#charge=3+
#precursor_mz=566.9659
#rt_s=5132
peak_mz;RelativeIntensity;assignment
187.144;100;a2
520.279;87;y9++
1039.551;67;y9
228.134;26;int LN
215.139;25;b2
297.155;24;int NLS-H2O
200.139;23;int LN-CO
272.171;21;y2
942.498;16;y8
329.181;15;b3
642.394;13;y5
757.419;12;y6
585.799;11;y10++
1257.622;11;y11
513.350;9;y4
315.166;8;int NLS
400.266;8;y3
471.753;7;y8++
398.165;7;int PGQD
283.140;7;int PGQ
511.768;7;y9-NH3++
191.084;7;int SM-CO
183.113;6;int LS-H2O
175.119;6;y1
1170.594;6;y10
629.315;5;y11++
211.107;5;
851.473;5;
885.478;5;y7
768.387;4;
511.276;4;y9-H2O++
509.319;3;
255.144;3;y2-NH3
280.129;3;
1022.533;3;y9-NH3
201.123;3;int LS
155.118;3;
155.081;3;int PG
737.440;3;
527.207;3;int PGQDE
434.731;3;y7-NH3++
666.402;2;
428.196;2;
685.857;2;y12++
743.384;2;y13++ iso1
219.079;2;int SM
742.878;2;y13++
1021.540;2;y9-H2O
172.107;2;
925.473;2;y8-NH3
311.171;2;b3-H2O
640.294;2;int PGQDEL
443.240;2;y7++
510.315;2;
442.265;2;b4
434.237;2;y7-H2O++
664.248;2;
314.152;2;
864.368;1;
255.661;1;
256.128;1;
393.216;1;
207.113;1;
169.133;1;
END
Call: TLNLSMPGQDELKPR
Assignment confidence: confident
Mods: none
Share of listed intensity explained: 93%
Bonds covered: 13 of 14
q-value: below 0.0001
Organism: Ruegeria pomeroyi
Measured neutral mass: 1697.876 Da
Order taken from the database: T1-L2

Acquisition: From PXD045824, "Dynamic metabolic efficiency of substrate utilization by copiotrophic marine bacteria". The study covers Alteromonas macleodii and Ruegeria pomeroyi DSS-3. Proteolytic enzyme: trypsin. Acquisition instrument: Orbitrap Fusion.